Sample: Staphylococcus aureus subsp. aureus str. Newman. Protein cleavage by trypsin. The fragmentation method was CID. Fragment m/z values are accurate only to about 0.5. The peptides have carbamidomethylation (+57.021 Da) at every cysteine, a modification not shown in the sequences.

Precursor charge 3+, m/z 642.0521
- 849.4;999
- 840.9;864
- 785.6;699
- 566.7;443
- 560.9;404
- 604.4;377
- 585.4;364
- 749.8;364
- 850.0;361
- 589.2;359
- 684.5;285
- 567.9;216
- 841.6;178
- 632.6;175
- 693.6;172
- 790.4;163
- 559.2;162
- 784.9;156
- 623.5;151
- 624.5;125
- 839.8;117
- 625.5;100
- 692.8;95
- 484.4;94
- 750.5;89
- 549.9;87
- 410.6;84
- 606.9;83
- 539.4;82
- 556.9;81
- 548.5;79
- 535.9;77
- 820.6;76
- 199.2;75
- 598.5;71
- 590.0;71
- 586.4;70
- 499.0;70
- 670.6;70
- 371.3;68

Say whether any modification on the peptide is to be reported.
Yes (a heavy SILAC label on K6, a heavy SILAC label on K11 and a heavy SILAC label on R17).

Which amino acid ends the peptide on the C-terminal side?
R, that is, arginine.

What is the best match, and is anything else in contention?
1) IIQALK[+8.0142]DQADK[+8.0142]VTLVSR[+10.0083] | near certain

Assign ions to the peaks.
199.2 a2, 371.3 y3, 484.4 y4, 539.4 b5, 566.7 y15+++, 585.4 y5, 586.4 y5 isotope, 604.4 y16+++, 670.6 b12++, 684.5 y6, 693.6 y12++, 749.8 y13++, 785.6 y14++, 790.4 b7, 820.6 y7, 849.4 y15++

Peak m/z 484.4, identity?
The peak at m/z 484.4 comes from y4, that is, the last 4 residues (LVSR), charge 1+.